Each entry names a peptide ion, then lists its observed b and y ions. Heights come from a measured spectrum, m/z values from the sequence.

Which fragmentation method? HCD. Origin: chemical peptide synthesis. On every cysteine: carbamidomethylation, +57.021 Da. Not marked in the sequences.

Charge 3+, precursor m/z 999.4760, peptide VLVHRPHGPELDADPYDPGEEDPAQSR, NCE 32
1) 175.119:3 <y1>
2) 213.160:11 <b2>
3) 262.151:4 <y2>
4) 390.210:2 <y3>
5) 448.764:2 <b8^2>
6) 449.287:5 <b4>
7) 543.247:18 <y10^2>
8) 558.299:95 <y5>
9) 561.812:13 <b10^2>
10) 600.760:3 <y11^2>
11) 605.388:19 <b5>
12) 618.354:7 <b11^2>
13) 673.326:7 <y6>
14) 675.867:32 <b12^2>
15) 711.386:9 <b13^2>
16) 730.818:9 <y13^2>
17) 768.900:97 <b14^2>
18) 788.332:1 <y14^2>
19) 802.369:8 <y7>
20) 817.426:6 <b15^2>
21) 839.500:15 <b7>
22) 896.521:6 <b8>
23) 898.958:4 <b16^2>
24) 931.412:4 <y8>
25) 956.471:39 <b17^2>
26) 988.433:10 <y9>
27) 1085.486:100 <y10>
28) 1122.617:3 <b10>
29) 1196.520:2 <y22^2>
30) 1200.513:11 <y11>
31) 1220.064:3 <b22^2>
32) 1350.728:6 <b12>
33) 1363.576:3 <y12>
34) 1421.765:3 <b13>
35) 1460.629:22 <y13>
36) 1536.792:18 <b14>
37) 1575.656:2 <y14>
38) 1646.693:2 <y15>
39) 1911.935:3 <b17>

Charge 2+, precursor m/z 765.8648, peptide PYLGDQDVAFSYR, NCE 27
1) 175.119:5 <y1>
2) 261.123:100 <b2>
3) 338.182:6 <y2>
4) 374.207:33 <b3>
5) 425.214:19 <y3>
6) 431.229:7 <b4>
7) 546.256:23 <b5>
8) 572.283:16 <y4>
9) 635.807:17 <y11^2>
10) 643.320:33 <y5>
11) 674.314:4 <b6>
12) 717.338:13 <y12^2>
13) 742.388:25 <y6>
14) 789.341:12 <b7>
15) 857.415:24 <y7>
16) 888.410:5 <b8>
17) 959.447:4 <b9>
18) 985.474:34 <y8>
19) 1100.501:18 <y9>
20) 1106.515:3 <b10>
21) 1157.522:90 <y10>
22) 1270.606:64 <y11>
23) 1433.670:7 <y12>

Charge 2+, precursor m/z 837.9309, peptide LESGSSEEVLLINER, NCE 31
1) 175.119:19 <y1>
2) 243.134:62 <b2>
3) 304.162:10 <y2>
4) 330.166:12 <b3>
5) 387.187:3 <b4>
6) 418.204:66 <y3>
7) 531.289:65 <y4>
8) 644.373:76 <y5>
9) 690.294:3 <b7>
10) 757.457:100 <y6>
11) 856.525:56 <y7>
12) 918.405:4 <b9>
13) 985.568:53 <y8>
14) 1114.610:32 <y9>
15) 1201.642:49 <y10>
16) 1288.674:25 <y11>
17) 1345.696:22 <y12>
18) 1432.728:47 <y13>

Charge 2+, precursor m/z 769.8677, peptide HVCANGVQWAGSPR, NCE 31
1) 175.119:2 <y1>
2) 237.135:73 <b2>
3) 272.172:5 <y2>
4) 359.204:1 <y3>
5) 397.165:6 <b3>
6) 416.225:6 <y4>
7) 468.202:7 <b4>
8) 487.262:8 <y5>
9) 582.245:4 <b5>
10) 639.267:2 <b6>
11) 673.342:8 <y6>
12) 738.335:9 <b7>
13) 801.400:15 <y7>
14) 866.394:6 <b8>
15) 900.469:4 <y8>
16) 957.490:12 <y9>
17) 1052.473:1 <b9>
18) 1071.533:16 <y10>
19) 1123.510:2 <b10>
20) 1142.570:21 <y11>
21) 1267.564:2 <b12>
22) 1302.601:100 <y12>
23) 1401.669:13 <y13>

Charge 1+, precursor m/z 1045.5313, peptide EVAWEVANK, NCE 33
1) 147.113:15 <y1>
2) 229.118:41 <b2>
3) 261.156:51 <y2>
4) 300.155:93 <b3>
5) 332.193:73 <y3>
6) 431.261:74 <y4>
7) 486.235:93 <b4>
8) 560.304:42 <y5>
9) 615.277:100 <b5>
10) 714.346:32 <b6>
11) 746.383:28 <y6>
12) 785.383:13 <b7>
13) 817.420:21 <y7>

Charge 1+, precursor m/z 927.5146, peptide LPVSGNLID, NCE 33
1) 211.144:32 <b2>
2) 310.213:14 <b3>
3) 397.245:23 <b4>
4) 454.266:6 <b5>
5) 568.309:100 <b6>
6) 618.309:7 <y6>
7) 681.393:73 <b7>
8) 794.477:14 <b8>
9) 814.430:16 <y8>

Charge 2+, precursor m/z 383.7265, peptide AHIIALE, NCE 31
1) 148.060:100 <y1>
2) 209.103:94 <b2>
3) 261.145:12 <y2>
4) 322.187:95 <b3>
5) 348.208:4 <y6^2>
6) 435.271:54 <b4>
7) 506.309:96 <b5>
8) 619.393:7 <b6>

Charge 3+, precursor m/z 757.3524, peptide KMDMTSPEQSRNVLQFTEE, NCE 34
1) 148.060:100 <y1>
2) 260.143:11 <b2>
3) 277.103:31 <y2>
4) 375.170:18 <b3>
5) 378.151:24 <y3>
6) 506.210:10 <b4>
7) 525.219:13 <y4>
8) 607.258:10 <b5>
9) 646.292:11 <b11^2>
10) 694.290:21 <b6>
11) 703.314:32 <b12^2>
12) 740.357:8 <y12^2>
13) 752.848:63 <b13^2>
14) 809.390:71 <b14^2>
15) 873.419:81 <b15^2>
16) 946.953:16 <b16^2>
17) 997.477:10 <b17^2>